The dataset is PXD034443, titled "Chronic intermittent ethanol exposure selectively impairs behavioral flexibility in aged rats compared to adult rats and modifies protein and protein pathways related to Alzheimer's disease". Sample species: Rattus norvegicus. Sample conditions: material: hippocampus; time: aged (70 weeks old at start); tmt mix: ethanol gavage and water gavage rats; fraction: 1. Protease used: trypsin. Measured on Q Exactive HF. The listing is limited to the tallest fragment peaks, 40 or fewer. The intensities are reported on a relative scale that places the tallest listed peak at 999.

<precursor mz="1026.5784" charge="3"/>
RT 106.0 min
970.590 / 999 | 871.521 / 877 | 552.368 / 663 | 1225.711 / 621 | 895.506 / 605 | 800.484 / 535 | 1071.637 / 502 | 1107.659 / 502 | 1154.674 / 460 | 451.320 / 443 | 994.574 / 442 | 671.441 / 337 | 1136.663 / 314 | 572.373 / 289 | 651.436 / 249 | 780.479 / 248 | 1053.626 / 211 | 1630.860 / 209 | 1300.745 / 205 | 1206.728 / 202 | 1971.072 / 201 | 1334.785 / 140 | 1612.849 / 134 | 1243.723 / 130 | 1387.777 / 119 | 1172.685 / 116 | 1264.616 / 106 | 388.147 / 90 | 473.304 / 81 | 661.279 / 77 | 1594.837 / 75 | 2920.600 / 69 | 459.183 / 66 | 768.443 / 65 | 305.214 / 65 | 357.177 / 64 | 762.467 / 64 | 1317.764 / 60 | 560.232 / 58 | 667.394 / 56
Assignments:
451.320: y1 +K(tmtpro)
552.368: y2 +T
651.436: y3 +V
780.479: y4 +E
895.506: y5 +D
994.574: y6 +V
1107.659: y7 +L
1206.728: y8 +V
1334.785: y9 +Q
473.304: b2 +(tmtpro)-PA
572.373: b3 +V
671.441: b4 +V
800.484: b5 +E
871.521: b6 +A
970.590: b7 +V
1071.637: b8 +T
1172.685: b9 +T
1243.723: b10 +A
1300.745: b11 +G
1387.777: b12 +S
1630.860: b14 +QD
1971.072: b17 +IQV
762.467: y4-H2O
1317.764: y9-NH3
1053.626: b8-H2O
1154.674: b9-H2O
1225.711: b10-H2O
1612.849: b14-H2O
357.177: internal QDI
388.147: internal GSQD
305.214: tag ion
Possible identities: {"(tmtpro)-PAVVEAVTTAGSQDIQVLVDEVTK(tmtpro)": 0.90, "(tmtpro)-APVVEAVTTAGSQDIQVLVDEVTK(tmtpro)": 0.10}
Modified residues: a TMTpro tag on the N-terminus and a TMTpro tag on K24 | Calculated mass: 3076.7153 Da | Precursor mass error: -0.6 ppm | Explained intensity: 92% | Protein: Methionine--tRNA ligase, cytoplasmic (Mars1, D3Z941) | Species: Rattus norvegicus | Neutral mass: 3076.713 Da